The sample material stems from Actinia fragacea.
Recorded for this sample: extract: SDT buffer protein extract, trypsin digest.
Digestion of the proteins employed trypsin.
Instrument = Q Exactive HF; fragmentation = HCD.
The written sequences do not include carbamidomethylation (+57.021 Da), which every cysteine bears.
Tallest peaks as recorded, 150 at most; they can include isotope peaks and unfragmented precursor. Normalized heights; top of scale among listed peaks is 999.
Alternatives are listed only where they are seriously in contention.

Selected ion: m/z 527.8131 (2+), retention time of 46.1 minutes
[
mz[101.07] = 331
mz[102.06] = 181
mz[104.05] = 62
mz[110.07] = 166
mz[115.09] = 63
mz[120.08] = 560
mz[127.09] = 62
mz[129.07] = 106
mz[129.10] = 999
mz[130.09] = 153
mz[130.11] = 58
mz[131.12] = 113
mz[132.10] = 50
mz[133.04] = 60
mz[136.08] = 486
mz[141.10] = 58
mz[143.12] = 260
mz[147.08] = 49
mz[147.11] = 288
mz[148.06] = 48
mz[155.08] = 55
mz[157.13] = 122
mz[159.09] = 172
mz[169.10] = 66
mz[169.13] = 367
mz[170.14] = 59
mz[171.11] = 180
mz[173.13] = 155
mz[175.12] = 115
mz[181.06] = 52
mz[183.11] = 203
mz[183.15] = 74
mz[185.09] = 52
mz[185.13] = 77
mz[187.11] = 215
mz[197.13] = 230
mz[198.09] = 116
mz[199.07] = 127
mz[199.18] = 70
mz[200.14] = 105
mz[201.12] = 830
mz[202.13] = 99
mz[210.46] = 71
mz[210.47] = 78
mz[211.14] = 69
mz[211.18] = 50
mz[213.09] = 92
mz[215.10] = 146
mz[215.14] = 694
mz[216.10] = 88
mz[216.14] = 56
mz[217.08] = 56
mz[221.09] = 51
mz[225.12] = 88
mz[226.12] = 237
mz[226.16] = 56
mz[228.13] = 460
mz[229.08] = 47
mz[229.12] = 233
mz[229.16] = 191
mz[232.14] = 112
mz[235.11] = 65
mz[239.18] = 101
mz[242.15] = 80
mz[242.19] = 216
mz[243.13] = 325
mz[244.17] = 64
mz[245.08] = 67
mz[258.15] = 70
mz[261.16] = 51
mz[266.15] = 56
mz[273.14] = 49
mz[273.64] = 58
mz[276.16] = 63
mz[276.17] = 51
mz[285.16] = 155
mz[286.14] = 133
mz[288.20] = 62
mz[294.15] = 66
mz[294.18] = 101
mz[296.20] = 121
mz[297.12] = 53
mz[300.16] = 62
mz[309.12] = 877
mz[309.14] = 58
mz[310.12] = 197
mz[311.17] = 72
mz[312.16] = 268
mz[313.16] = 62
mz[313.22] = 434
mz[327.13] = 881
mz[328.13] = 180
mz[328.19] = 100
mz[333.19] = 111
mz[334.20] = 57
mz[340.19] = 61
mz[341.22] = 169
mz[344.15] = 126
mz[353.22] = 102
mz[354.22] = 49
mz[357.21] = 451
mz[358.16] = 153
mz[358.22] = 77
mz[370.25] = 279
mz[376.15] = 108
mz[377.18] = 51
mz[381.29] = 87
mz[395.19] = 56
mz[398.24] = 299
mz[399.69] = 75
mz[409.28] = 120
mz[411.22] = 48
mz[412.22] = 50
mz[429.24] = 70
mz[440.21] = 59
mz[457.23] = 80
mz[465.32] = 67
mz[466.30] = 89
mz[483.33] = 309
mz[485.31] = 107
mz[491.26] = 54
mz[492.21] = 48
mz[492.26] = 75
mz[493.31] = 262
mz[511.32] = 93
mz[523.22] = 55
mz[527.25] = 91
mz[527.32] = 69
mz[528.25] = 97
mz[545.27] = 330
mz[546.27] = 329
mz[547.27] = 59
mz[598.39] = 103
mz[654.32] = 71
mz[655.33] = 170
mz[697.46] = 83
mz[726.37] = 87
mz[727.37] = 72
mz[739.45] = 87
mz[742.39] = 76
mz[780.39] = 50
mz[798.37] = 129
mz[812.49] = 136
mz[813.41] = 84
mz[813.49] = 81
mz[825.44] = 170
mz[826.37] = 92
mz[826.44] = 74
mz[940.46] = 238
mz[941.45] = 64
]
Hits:
  IEDVLKPQL (90%)
Modified residues: none; Calculated monoisotopic mass: 1053.6070 Da; Matched intensity: 14%; Bonds covered: 6 of 8; Source protein: Titin-like isoform X3 (LOC116288075, A0A6P8HDK5); Peptide ends: one end was not made by the enzyme; Residues the ladder does not order: I1-E2, P7-Q8
Annotation:
101.07: imm Q
102.06: imm E
132.10: y(1)
215.14: a(2)
216.14: a(2) 13C
225.12: b(2)-H2O
242.15: y(2)-H2O
243.13: b(2)
340.19: y(3)-NH3
357.21: y(3)
358.16: b(3)
358.22: y(3) 13C
429.24: a(4)
457.23: b(4)
485.31: y(4)
598.39: y(5)
697.46: y(6)
812.49: y(7)
813.49: y(7) 13C